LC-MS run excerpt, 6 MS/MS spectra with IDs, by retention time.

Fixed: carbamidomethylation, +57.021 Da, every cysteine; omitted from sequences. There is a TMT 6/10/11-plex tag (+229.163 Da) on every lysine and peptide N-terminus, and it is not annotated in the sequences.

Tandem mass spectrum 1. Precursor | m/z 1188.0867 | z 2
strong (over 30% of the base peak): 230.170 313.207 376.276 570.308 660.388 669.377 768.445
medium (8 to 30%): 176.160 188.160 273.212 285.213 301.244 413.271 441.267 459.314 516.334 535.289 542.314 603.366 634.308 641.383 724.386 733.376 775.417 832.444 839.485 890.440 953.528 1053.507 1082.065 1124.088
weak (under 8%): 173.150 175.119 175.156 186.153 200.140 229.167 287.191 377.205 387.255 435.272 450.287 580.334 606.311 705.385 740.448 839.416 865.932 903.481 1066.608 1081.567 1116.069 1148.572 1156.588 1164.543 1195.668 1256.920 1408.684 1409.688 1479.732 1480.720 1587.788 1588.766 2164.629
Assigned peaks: y1 (376.276) | y3 (580.334) | y5 (724.386) | y6 (839.416) | b1 (377.205) | b3 (634.308) | b4 (733.376) | b5 (832.444) | b6 (903.481) | y2-CH4SO (459.314) | y3-CH4SO (516.334) | y4-CH4SO (603.366) | y5-CH4SO (660.388) | y6-CH4SO (775.417) | y7-CH4SO (890.440) | y8-CH4SO (1053.507) | y11-CH4SO (1408.684) | y12-CH4SO (1479.732) | b2-CH4SO (441.267) | b3-CH4SO (570.308) | b4-CH4SO (669.377) | b5-CH4SO (768.445) | b6-CH4SO (839.485) | b7-CH4SO (953.528) | b8-CH4SO (1066.608) | b12-CH4SO (1587.788) | a3 (606.311) | a4 (705.385) | tag ion (230.170) | y11-CH4SO+i (1409.688)
Hits:
#1 M(+15.99)QEVVANLQYDDGSGM(+15.99)K - 90%
Precursor error: +1.6 ppm; Residues the ladder does not order: Q2-E3, N7-D11, G13-S14, G15-M16

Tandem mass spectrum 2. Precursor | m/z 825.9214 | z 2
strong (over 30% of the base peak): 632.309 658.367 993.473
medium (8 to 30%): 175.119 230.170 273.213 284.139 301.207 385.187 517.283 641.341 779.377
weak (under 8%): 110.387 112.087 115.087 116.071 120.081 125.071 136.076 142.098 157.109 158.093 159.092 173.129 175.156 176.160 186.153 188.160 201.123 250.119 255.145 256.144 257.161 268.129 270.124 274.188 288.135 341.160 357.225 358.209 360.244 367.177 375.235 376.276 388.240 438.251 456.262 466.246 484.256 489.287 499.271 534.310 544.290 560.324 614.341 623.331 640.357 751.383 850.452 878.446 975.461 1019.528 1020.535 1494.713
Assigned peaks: y1 (175.119) | y2 (274.188) | y3 (375.235) | y5 (658.367) | y8 (1019.528) | b1 (301.207) | b2 (388.240) | b3 (517.283) | b4 (632.309) | b5 (779.377) | b6 (878.446) | b7 (993.473) | y1-H2O (157.109) | y1-NH3 (158.093) | y2-NH3 (257.161) | y3-H2O (357.225) | y3-NH3 (358.209) | y4-NH3 (544.290) | y5-H2O (640.357) | y5-NH3 (641.341) | b3-H2O (499.271) | b7-H2O (975.461) | a1 (273.213) | a2 (360.244) | a3 (489.287) | a5 (751.383) | a6 (850.452) | int(TV-CO) (173.129) | int(TV) (201.123) | int(PW-CO) (256.144) | int(WT-H2O) (270.124) | int(PW) (284.139) | int(WT) (288.135) | int(PWT-H2O) (367.177) | int(PWT) (385.187) | int(PWTV) (484.256) | immonium R-NH3 (112.087) | immonium F (120.081) | immonium W (159.092) | tag ion (230.170) | y8+i (1020.535)
Hits:
#1 ASEDFVDPWTVR - 99%
Precursor error: +1.8 ppm; Residues the ladder does not order: P8-W9

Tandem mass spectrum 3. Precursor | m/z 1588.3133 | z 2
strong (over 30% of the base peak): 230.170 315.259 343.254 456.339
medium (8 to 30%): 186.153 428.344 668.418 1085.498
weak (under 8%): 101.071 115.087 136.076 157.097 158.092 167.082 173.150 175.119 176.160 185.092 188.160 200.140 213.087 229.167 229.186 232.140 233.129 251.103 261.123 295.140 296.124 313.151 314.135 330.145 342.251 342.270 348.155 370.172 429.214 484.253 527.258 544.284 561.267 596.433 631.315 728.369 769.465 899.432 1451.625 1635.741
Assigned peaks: y1 (175.119) | y2 (232.140) | y5 (544.284) | y6 (631.315) | y7 (728.369) | y9 (899.432) | y11 (1085.498) | b1 (343.254) | b2 (456.339) | b4 (668.418) | b5 (769.465) | y1-NH3 (158.092) | y5-NH3 (527.258) | a1 (315.259) | a2 (428.344) | int(PS-CO) (157.097) | int(PS-H2O) (167.082) | int(PS) (185.092) | int(PD) (213.087) | int(PY-CO) (233.129) | int(YS) (251.103) | int(PY) (261.123) | int(PSQ-H2O) (295.140) | int(PDT-H2O) (296.124) | int(PSQ) (313.151) | int(PDT) (314.135) | int(PYS-H2O) (330.145) | int(PYS) (348.155) | int(PSQG) (370.172) | int(PYSVN) (561.267) | immonium Q (101.071) | immonium Y (136.076) | tag ion (230.170)
Hits:
#1 LIPDTPYSVNIVALYSDGEGNPSPSQGR - 90%
Precursor error: +2.7 ppm; Residues the ladder does not order: P3-D4, P6-D17, G18-E19, G20-N21, P24-Q26

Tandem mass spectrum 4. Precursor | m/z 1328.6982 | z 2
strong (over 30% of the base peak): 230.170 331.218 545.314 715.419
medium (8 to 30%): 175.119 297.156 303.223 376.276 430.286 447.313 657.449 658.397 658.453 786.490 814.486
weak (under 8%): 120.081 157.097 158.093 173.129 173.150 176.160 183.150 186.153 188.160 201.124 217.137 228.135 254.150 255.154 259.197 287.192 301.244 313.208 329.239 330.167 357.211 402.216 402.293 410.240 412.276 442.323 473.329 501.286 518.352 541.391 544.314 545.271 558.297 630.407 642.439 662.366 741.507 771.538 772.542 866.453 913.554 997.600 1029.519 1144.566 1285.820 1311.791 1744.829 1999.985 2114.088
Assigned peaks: y1 (175.119) | y6 (662.366) | y8 (866.453) | y9 (1029.519) | b1 (331.218) | b2 (430.286) | b3 (545.314) | b4 (658.397) | b5 (715.419) | b6 (814.486) | b7 (913.554) | y1-NH3 (158.093) | y3-NH3 (402.216) | y4-NH3 (501.286) | b2-H2O (412.276) | a1 (303.223) | a2 (402.293) | a4 (630.407) | a6 (786.490) | int(GV) (157.097) | int(VT-CO) (173.129) | int(VT) (201.124) | int(LN) (228.135) | int(GVVT) (357.211) | immonium F (120.081) | tag ion (230.170)
Hits:
#1 TVDIGVVTAEDALNYGFSGVMLR - 99%
Precursor error: +1.4 ppm; Residues the ladder does not order: T8-N14, G16-F17, S18-L22

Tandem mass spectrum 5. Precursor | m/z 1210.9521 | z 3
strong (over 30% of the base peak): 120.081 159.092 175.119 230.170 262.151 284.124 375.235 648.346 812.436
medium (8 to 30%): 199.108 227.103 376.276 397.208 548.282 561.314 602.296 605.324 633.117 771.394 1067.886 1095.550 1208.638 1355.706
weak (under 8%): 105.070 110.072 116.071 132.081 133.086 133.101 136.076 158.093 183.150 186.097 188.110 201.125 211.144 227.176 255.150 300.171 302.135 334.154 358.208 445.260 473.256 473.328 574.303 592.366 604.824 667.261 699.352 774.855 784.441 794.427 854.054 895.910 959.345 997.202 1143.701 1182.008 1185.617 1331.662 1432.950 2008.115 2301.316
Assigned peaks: y1 (175.119) | y2 (262.151) | y3 (375.235) | y4 (561.314) | y5 (648.346) | y11 (1331.662) | b3 (473.256) | b4 (602.296) | b5 (699.352) | b6 (812.436) | b9 (1095.550) | b10 (1208.638) | b11 (1355.706) | y1-NH3 (158.093) | y3-NH3 (358.208) | b6-H2O (794.427) | a3 (445.260) | a4 (574.303) | a6 (784.441) | int(PL-CO) (183.150) | int(PT) (199.108) | int(VT) (201.125) | int(PL) (211.144) | int(EP) (227.103) | int(LL) (227.176) | int(PEG) (284.124) | int(WL) (300.171) | int(FW) (334.154) | int(LPEG) (397.208) | immonium F (120.081) | immonium W (159.092) | tag ion (230.170)
Hits:
#1 GGEEPLPEGLFWLLVTGQM(+15.99)PTEEQVSWLSR - 90%
Precursor error: +1.8 ppm; Residues the ladder does not order: G1-E3, P7-G9, W12-M19, P20-V25

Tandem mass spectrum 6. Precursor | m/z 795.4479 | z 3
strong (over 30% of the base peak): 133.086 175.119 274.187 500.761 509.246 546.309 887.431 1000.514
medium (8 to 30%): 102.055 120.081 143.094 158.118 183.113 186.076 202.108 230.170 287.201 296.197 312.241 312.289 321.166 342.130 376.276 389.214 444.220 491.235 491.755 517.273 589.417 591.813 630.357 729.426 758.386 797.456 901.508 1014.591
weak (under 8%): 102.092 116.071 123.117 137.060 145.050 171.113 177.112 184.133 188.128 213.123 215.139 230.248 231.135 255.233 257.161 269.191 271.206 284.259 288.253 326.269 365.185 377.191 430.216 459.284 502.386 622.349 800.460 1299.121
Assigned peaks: y1 (175.119) | y2 (274.187) | y3 (389.214) | y4 (517.273) | y5 (630.357) | y6 (729.426) | y7 (800.460) | y8 (901.508) | y9 (1014.591) | b3 (546.309) | b5 (758.386) | b6 (887.431) | b7 (1000.514) | y2-NH3 (257.161) | int(AV) (171.113) | int(LT) (215.139) | int(PDE) (342.130) | immonium E (102.055) | tag ion (230.170)
Hits:
#1 NTTPDELLSAVLTAVLQDVR - 99%
Precursor error: +2.4 ppm; Residues the ladder does not order: N1-T3, P4-D5, L8-V11

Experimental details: The analysed material came from Mus musculus. Sample details: strain: C57BL/6 background; material: tibialis anterior muscle; health: mixed: healthy and Duchenne muscular dystrophy models; multiplexed genotypes: wild type, mdx, mdx52 (3 mice each); fraction: IEF fraction 14. Protein digestion was performed with trypsin. Tandem mass spectra were obtained on Q Exactive by means of HCD fragmentation.